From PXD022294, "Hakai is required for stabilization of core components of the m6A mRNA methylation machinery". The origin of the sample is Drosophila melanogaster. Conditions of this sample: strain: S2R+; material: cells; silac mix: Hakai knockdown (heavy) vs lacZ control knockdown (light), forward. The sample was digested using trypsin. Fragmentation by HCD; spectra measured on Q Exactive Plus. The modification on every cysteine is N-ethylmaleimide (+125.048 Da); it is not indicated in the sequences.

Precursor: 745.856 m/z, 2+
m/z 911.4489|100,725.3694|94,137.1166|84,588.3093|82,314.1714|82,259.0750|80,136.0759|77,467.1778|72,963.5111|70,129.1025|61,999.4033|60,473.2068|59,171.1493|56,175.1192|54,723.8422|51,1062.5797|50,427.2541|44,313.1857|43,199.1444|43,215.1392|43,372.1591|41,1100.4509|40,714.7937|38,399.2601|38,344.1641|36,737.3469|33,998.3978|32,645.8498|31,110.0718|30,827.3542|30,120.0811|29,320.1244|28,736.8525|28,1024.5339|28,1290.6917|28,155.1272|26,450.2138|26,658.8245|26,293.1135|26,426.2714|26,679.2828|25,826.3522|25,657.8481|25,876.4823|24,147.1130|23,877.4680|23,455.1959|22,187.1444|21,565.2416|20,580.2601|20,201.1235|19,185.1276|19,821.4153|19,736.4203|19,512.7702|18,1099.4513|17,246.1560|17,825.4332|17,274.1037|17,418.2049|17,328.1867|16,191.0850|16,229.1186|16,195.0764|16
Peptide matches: {"SSYEIWHGINER": "99%"}
Molecular formula: C66H95N19O21; Calculated mass: 1489.6950 Da; Cleavages seen: 7 of 11; Observed mass: 1489.697 Da; Order not shown by the fragments: Y3-E4, G8-I9, N10-E11
Assignments: y7 = 911.4489; y6 = 725.3694; y5 = 588.3093; Y immonium = 136.0759; b4 = 467.1778; y1 = 175.1192; prec-NH3++ = 737.3469; H immonium = 110.0718; b3-H2O = 320.1244; prec-H2O++ = 736.8525; y8 = 1024.5339; y10++ = 658.8245; b5 = 580.2601; y8++ = 512.7702; y3 = 418.2049